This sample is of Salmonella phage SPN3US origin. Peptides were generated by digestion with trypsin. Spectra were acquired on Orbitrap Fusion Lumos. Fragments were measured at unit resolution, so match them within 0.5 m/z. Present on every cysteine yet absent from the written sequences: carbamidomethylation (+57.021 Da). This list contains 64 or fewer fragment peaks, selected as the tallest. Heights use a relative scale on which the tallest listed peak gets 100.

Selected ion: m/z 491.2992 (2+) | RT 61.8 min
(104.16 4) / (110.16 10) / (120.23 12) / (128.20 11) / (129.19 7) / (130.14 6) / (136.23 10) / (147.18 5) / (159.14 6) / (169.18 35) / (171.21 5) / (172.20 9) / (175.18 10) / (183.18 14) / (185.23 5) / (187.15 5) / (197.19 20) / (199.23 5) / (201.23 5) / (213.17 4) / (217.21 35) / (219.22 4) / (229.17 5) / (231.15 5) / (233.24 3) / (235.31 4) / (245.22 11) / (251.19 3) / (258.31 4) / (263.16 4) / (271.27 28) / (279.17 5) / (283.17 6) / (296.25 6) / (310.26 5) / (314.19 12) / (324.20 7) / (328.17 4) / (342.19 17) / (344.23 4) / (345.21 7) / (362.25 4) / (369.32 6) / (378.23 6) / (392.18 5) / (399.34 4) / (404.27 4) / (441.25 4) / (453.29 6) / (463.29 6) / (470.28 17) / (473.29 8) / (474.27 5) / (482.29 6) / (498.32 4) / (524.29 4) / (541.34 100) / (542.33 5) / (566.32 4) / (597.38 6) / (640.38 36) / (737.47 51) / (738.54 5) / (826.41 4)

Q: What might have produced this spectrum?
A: MLPVPVIGR
Chance of being right: 99%

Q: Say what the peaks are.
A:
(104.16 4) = ? / (110.16 10) = ? / (120.23 12) = ? / (128.20 11) = ? / (129.19 7) = ? / (130.14 6) = ? / (136.23 10) = ? / (147.18 5) = ? / (159.14 6) = ? / (169.18 35) = ? / (171.21 5) = ? / (172.20 9) = ? / (175.18 10) = y1 / (183.18 14) = ? / (185.23 5) = ? / (187.15 5) = ? / (197.19 20) = ? / (199.23 5) = ? / (201.23 5) = ? / (213.17 4) = ? / (217.21 35) = a2 / (219.22 4) = ? / (229.17 5) = ? / (231.15 5) = ? / (233.24 3) = ? / (235.31 4) = ? / (245.22 11) = b2 / (251.19 3) = ? / (258.31 4) = ? / (263.16 4) = ? / (271.27 28) = y5++ / (279.17 5) = ? / (283.17 6) = ? / (296.25 6) = ? / (310.26 5) = ? / (314.19 12) = a3 / (324.20 7) = b3-H2O / (328.17 4) = y3-NH3 / (342.19 17) = b3 / (344.23 4) = ? / (345.21 7) = y3 / (362.25 4) = ? / (369.32 6) = ? / (378.23 6) = ? / (392.18 5) = ? / (399.34 4) = ? / (404.27 4) = ? / (441.25 4) = b4 / (453.29 6) = ? / (463.29 6) = ? / (470.28 17) = ? / (473.29 8) = ? / (474.27 5) = ? / (482.29 6) = ? / (498.32 4) = ? / (524.29 4) = y5-NH3 / (541.34 100) = y5 / (542.33 5) = y5 13C / (566.32 4) = ? / (597.38 6) = ? / (640.38 36) = y6 / (737.47 51) = y7 / (738.54 5) = y7 13C / (826.41 4) = ?

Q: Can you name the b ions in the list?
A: b2, b3 and b4.

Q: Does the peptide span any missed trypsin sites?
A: Missed cleavages: none.

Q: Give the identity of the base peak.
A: Ion y5 is the peak at m/z 541.34: the last 5 residues (PVIGR), charge 1+.

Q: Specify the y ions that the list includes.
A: y1, y3, y5, y6 and y7.